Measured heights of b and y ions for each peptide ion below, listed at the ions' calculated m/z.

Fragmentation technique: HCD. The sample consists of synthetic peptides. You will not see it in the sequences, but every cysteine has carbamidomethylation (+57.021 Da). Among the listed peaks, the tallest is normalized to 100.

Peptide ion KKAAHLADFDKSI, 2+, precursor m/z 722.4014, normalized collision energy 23
132.102: 2% = y1
219.134: 5% = y2
257.197: 7% = b2
347.229: 17% = y3
399.271: 5% = b4
462.256: 4% = y4
536.330: 4% = b5
549.291: 11% = b10 2+
609.324: 18% = y5
613.338: 100% = b11 2+
656.854: 64% = b12 2+
658.354: 23% = y12 2+
720.452: 9% = b7
724.351: 8% = y6
795.388: 8% = y7
835.478: 19% = b8
908.472: 4% = y8
982.547: 5% = b9
1045.531: 7% = y9
1097.574: 22% = b10
1187.605: 9% = y11

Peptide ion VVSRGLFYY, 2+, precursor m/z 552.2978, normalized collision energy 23
182.081: 58% = y1
199.144: 15% = b2
286.176: 1% = b3
345.145: 48% = y2
380.229: 4% = b7 2+
442.277: 2% = b4
461.761: 11% = b8 2+
492.213: 6% = y3
499.299: 1% = b5
502.764: 1% = y8 2+
612.383: 19% = b6
662.318: 1% = y5
759.451: 97% = b7
818.420: 1% = y6
905.452: 56% = y7
922.515: 100% = b8
1004.520: 7% = y8

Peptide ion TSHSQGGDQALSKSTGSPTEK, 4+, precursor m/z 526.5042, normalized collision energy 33
147.113: 29% = y1
237.632: 9% = y4 2+
276.155: 7% = y2
326.146: 9% = b3
377.203: 7% = y3
385.657: 30% = b8 2+
413.178: 9% = b4
449.686: 11% = b9 2+
467.746: 23% = y9 2+
474.256: 51% = y4
511.262: 60% = y10 2+
541.237: 8% = b5
561.288: 7% = y5
567.804: 41% = y11 2+
598.258: 7% = b6
603.322: 64% = y12 2+
618.309: 35% = y6
655.279: 19% = b7
719.357: 33% = y7
770.306: 32% = b8
806.389: 100% = y8
898.365: 10% = b9
969.402: 7% = b10

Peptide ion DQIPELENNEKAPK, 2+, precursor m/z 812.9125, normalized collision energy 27
147.113: 1% = y1
244.093: 94% = b2
244.166: 12% = y2
315.203: 5% = y3
357.177: 15% = b3
443.298: 2% = y4
454.230: 1% = b4
521.780: 2% = y9 2+
572.340: 1% = y5
583.272: 1% = b5
586.301: 1% = y10 2+
634.828: 100% = y11 2+
691.370: 13% = y12 2+
696.356: 1% = b6
755.399: 3% = y13 2+
800.426: 4% = y7
825.399: 1% = b7
929.469: 5% = y8
939.442: 1% = b8
1042.553: 4% = y9
1053.485: 1% = b9
1171.595: 2% = y10
1182.527: 1% = b10
1268.648: 52% = y11
1310.622: 1% = b11

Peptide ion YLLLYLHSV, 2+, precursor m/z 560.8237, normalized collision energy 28
118.086: 2% = y1
205.118: 2% = y2
277.155: 87% = b2
342.177: 39% = y3
390.239: 32% = b3
422.750: 1% = y7 2+
455.261: 14% = y4
503.323: 6% = b4
618.325: 40% = y5
731.409: 52% = y6
844.493: 100% = y7
957.577: 12% = y8

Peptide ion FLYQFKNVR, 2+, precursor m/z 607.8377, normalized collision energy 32
175.119: 18% = y1
261.160: 53% = b2
274.187: 5% = y2
332.200: 2% = y5 2+
388.230: 20% = y3
396.230: 8% = y6 2+
424.223: 7% = b3
477.761: 93% = y7 2+
516.325: 31% = y4
534.303: 37% = y8 2+
552.282: 4% = b4
663.394: 76% = y5
699.350: 2% = b5
791.452: 65% = y6
827.445: 1% = b6
941.488: 1% = b7
954.516: 100% = y7
1040.556: 1% = b8
1067.600: 6% = y8

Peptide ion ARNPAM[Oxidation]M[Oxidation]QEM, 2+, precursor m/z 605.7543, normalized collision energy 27
150.058: 25% = y1
228.146: 23% = b2
279.101: 9% = y2
329.160: 12% = b6 2+
342.188: 42% = b3
402.678: 30% = b7 2+
407.159: 5% = y3
439.241: 5% = b4
466.707: 49% = b8 2+
510.278: 60% = b5
531.229: 99% = b9 2+
554.195: 14% = y4
657.314: 100% = b6
701.230: 9% = y5
804.349: 43% = b7
869.320: 17% = y7
932.408: 47% = b8
983.363: 7% = y8
1061.450: 25% = b9

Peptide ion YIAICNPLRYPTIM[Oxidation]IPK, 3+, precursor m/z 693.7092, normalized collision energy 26
147.113: 1% = y1
244.166: 13% = y2
277.155: 22% = b2
348.192: 11% = b3
357.250: 1% = y3
408.238: 1% = y7 2+
461.276: 1% = b4
504.285: 1% = y4
551.297: 1% = b9 2+
567.821: 1% = y9 2+
617.369: 1% = y5
621.307: 1% = b5
672.889: 5% = y11 2+
681.355: 1% = b11 2+
718.417: 1% = y6
729.911: 5% = y12 2+
809.926: 22% = y13 2+
815.470: 2% = y7
861.939: 1% = b14 2+
866.468: 18% = y14 2+
901.986: 100% = y15 2+
958.528: 6% = y16 2+
978.533: 1% = y8
1101.587: 1% = b9
1264.651: 1% = b10
1344.771: 1% = y11

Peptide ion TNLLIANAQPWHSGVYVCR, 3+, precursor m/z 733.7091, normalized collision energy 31
175.119: 6% = y1
216.098: 100% = b2
329.182: 75% = b3
335.150: 5% = y2
434.218: 4% = y3
442.266: 22% = b4
489.235: 8% = y8 2+
555.350: 4% = b5
582.274: 3% = y9 2+
597.281: 9% = y4
630.801: 35% = y10 2+
694.830: 2% = y11 2+
696.350: 2% = y5
730.349: 7% = y12 2+
753.371: 12% = y6
787.370: 13% = y13 2+
822.889: 45% = y14 2+
840.403: 27% = y7
879.431: 38% = y15 2+
935.973: 18% = y16 2+
977.462: 19% = y8
992.515: 6% = y17 2+
1163.542: 6% = y9
1260.594: 54% = y10
1388.653: 3% = y11

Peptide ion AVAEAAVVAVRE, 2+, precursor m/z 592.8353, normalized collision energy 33
148.060: 6% = y1
171.113: 96% = b2
242.150: 55% = b3
304.162: 16% = y2
336.706: 1% = y6 2+
371.193: 24% = b4
403.230: 17% = y3
442.230: 27% = b5
474.267: 54% = y4
513.267: 21% = b6
557.317: 1% = y11 2+
573.336: 100% = y5
612.335: 9% = b7
672.404: 79% = y6
711.404: 2% = b8
743.441: 93% = y7
782.441: 1% = b9
814.478: 91% = y8
943.521: 43% = y9
1014.558: 81% = y10

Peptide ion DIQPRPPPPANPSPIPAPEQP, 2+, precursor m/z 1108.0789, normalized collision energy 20
244.129: 7% = y2
357.177: 3% = b3
470.225: 61% = y4
541.262: 3% = y5
610.331: 24% = b5
638.314: 100% = y6
789.425: 4% = b15 2+
837.952: 2% = b16 2+
848.451: 18% = y8
873.470: 8% = b17 2+
929.994: 48% = y18 2+
986.518: 8% = b19 2+
994.023: 10% = y19 2+
1032.536: 23% = y10
1050.547: 70% = b20 2+
1050.565: 70% = y20 2+
1069.579: 7% = b10
1146.579: 4% = y11
1183.622: 27% = b11
1367.707: 19% = b13
1577.844: 83% = b15
1605.827: 11% = y16
1745.933: 33% = b17
1972.029: 3% = b19

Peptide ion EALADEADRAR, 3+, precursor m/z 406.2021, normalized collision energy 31
175.119: 9% = y1
201.087: 5% = b2
201.632: 20% = y3 2+
246.156: 4% = y2
294.664: 12% = y5 2+
359.186: 49% = y6 2+
402.257: 4% = y3
416.699: 44% = y7 2+
452.218: 100% = y8 2+
508.760: 34% = y9 2+
544.278: 6% = y10 2+

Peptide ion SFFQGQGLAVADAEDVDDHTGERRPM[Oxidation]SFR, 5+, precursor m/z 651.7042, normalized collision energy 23
175.119: 1% = y1
235.108: 11% = b2
382.176: 3% = b3
463.898: 5% = y11 3+
483.259: 2% = y7 2+
502.241: 3% = y12 3+
510.235: 3% = b4
540.583: 2% = y13 3+
556.255: 4% = y4
567.256: 1% = b5
573.606: 6% = y14 3+
611.948: 13% = y15 3+
654.962: 24% = y16 3+
678.641: 24% = y17 3+
695.344: 10% = y11 2+
716.984: 74% = y18 3+
740.663: 100% = y19 3+
752.336: 13% = b7
752.857: 4% = y12 2+
773.685: 32% = y20 3+
797.365: 38% = y21 3+
835.059: 3% = y22 3+
854.066: 10% = y23 3+
859.905: 2% = y14 2+
865.420: 7% = b8
915.760: 8% = y25 3+
936.457: 15% = b9
1035.526: 2% = b10

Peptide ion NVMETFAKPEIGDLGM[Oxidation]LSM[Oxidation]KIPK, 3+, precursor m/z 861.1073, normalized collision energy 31
147.113: 21% = y1
214.119: 73% = b2
244.166: 100% = y2
345.159: 27% = b3
357.250: 13% = y3
474.202: 11% = b4
719.412: 12% = y6
722.318: 6% = b6
830.936: 19% = y15 2+
894.984: 7% = y16 2+
930.502: 7% = y17 2+
979.531: 5% = y8
1036.553: 12% = y9
1054.560: 14% = y19 2+
1119.081: 5% = y20 2+
1169.578: 7% = b21 2+
1184.602: 10% = y21 2+
1260.629: 8% = b11
1321.685: 8% = y12
1432.678: 7% = b13
1660.865: 10% = y15